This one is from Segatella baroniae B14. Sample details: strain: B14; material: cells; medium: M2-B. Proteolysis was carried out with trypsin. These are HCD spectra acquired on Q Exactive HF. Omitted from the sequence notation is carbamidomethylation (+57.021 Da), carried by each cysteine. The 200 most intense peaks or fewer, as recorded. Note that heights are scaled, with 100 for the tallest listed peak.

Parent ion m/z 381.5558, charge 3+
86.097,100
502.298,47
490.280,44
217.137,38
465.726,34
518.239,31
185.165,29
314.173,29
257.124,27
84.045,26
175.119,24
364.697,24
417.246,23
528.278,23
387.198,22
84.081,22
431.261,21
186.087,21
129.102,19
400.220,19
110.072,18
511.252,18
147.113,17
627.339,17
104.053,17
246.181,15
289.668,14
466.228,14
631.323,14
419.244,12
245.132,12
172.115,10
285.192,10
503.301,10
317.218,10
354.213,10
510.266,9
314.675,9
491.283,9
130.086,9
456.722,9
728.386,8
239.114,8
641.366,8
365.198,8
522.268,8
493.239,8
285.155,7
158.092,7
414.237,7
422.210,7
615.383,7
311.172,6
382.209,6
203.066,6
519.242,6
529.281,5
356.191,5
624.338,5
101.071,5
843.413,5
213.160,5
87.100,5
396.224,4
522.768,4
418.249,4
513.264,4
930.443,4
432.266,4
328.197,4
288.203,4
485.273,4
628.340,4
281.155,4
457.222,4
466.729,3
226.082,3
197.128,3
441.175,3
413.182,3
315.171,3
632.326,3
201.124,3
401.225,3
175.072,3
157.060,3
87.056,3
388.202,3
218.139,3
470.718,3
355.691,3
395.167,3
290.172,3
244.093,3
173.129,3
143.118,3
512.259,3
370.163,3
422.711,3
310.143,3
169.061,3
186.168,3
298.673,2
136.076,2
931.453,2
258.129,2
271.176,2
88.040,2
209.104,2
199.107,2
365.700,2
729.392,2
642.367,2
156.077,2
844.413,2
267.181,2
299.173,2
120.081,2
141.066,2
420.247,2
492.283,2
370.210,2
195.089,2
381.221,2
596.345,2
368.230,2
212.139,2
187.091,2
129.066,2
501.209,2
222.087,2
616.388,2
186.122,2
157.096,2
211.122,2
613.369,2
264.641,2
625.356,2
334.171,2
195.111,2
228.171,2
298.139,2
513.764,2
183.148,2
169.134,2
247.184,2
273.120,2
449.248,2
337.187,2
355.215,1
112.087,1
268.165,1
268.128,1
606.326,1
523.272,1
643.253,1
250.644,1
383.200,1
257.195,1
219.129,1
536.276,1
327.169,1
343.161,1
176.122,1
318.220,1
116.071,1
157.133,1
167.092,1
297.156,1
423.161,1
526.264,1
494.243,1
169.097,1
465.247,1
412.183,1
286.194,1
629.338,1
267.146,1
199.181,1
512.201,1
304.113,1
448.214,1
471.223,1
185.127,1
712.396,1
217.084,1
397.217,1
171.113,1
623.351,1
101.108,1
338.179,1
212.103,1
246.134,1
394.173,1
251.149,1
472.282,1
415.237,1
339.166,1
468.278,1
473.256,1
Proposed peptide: KGVDQLANAVK
Assignment confidence: very strong
Modifications: none
Chemical formula: C49H87N15O16
Calculated monoisotopic mass: 1141.6455 Da
Matched intensity: 39%
Bond coverage: 9 of 10
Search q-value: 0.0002
From protein: Chaperonin GroEL (groL, D8DZI6)
Position in protein: 17-27
Neutral mass: 1141.646 Da
Order not fixed by the main ion series: K1-G2
Assigned peaks:
147.113  y1 +K
246.181  y2 +V
317.218  y3 +A
431.261  y4 +N
502.298  y5 +A
615.383  y6 +L
186.122  b2 +KG
285.192  b3 +V
400.220  b4 +D
528.278  b5 +Q
264.641  b5^2
641.366  b6 +L
712.396  b7 +A
129.102  y1-H2O
130.086  y1-NH3
228.171  y2-H2O
414.237  y4-NH3
485.273  y5-NH3
169.097  b2-NH3
267.181  b3-H2O
268.165  b3-NH3
510.266  b5-H2O
511.252  b5-NH3
623.351  b6-H2O
624.338  b6-NH3
101.108  a1
257.195  a3
613.369  a6
257.124  internal ANA
285.155  internal NAV
299.173  internal LAN
343.161  internal VDQ
356.191  internal ANAV
370.210  internal LANA
84.045  immonium Q-NH3
84.081  immonium K-NH3
86.097  immonium L/I
87.056  immonium N
88.040  immonium D
101.071  immonium Q
87.100  immonium L/I 13C
247.184  y2 13C
258.129  internal ANA 13C
286.194  b3 13C
318.220  y3 13C
401.225  b4 13C
415.237  y4-NH3 13C
432.266  y4 13C
503.301  y5 13C
512.259  b5-NH3 13C
529.281  b5 13C
616.388  y6 13C
642.367  b6 13C
Apparently also in the isolation window: VLSDTHAMLR (3+), giving y1 175.119, b2 213.160, y2 288.203, y3 419.244, y4 490.280, y5 627.339, y6 728.386, y7 843.413, y8 930.443